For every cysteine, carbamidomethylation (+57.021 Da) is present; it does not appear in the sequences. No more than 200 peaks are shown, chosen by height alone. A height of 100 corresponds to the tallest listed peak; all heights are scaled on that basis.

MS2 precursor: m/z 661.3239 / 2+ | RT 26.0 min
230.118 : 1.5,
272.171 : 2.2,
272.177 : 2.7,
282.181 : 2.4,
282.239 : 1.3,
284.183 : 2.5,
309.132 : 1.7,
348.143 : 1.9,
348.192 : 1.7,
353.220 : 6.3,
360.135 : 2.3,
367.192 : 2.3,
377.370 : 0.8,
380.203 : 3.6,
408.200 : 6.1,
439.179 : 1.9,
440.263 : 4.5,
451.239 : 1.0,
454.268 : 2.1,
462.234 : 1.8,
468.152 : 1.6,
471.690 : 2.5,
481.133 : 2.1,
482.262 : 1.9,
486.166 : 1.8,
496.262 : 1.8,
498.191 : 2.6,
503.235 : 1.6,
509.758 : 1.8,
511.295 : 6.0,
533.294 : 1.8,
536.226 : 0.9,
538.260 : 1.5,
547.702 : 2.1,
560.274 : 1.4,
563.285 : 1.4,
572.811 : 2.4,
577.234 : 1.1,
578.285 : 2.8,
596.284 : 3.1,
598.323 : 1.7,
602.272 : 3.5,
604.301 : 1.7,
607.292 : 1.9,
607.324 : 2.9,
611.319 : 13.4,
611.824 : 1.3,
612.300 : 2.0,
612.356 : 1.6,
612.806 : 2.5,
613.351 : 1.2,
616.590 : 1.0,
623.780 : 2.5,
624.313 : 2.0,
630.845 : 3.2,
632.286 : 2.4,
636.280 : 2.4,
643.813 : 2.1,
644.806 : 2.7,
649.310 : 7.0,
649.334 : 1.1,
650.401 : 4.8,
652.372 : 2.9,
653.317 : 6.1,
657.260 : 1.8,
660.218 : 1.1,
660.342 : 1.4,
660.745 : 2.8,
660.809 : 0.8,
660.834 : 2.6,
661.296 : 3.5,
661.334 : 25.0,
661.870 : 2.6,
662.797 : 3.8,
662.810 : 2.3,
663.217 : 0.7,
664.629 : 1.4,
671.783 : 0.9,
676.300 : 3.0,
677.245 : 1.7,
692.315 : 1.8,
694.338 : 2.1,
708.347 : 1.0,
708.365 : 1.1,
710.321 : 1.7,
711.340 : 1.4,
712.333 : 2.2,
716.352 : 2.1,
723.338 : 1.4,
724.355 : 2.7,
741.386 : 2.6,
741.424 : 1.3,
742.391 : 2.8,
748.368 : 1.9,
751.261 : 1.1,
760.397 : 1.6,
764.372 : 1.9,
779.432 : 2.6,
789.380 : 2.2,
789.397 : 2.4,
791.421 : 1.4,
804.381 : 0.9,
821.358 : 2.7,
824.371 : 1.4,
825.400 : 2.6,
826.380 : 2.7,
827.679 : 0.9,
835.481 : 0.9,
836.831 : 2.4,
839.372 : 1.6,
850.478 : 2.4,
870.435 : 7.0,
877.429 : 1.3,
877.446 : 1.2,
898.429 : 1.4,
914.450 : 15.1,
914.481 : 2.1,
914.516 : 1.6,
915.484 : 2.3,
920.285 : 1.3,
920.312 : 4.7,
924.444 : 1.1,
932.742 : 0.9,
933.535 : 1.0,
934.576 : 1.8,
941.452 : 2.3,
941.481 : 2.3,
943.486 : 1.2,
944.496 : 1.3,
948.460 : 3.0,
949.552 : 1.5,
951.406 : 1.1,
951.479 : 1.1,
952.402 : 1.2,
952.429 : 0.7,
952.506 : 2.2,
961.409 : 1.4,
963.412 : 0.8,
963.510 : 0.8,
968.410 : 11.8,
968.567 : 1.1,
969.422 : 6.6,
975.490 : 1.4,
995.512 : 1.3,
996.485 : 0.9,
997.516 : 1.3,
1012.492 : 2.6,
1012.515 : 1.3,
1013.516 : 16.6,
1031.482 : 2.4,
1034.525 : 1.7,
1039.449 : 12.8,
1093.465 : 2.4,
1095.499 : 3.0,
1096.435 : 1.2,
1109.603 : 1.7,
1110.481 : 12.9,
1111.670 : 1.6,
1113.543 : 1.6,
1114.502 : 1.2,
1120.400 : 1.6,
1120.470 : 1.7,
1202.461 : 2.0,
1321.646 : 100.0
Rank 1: GGGHVAQIY[Phospho]AIR
Chance of being right: 90%
Modifications: phosphorylation on Y9 | Chemical formula: C55H89N18O18P | Mass error: -0.6 ppm | Intensity explained: 29% | Protein match: Small ribosomal subunit protein uS9 (RPS16, P62249) | Protein positions: 74-85 | Protein's organism: Homo sapiens | Observed mass: 1320.633 Da | Order not shown by the fragments: G3-H4, A6-Q7, A10-R12
Ions assigned:
309.132: b4
380.203: a5
408.200: b5
602.272: y4
604.301: y10 2+
607.292: b7
826.380: y6-NH3
914.450: y7
963.412: b9
996.485: y8-NH3
1013.516: y8
1321.646: precursor

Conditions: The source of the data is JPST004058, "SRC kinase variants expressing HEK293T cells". Sample source (organism): Homo sapiens. The protein sample was treated with trypsin for digestion.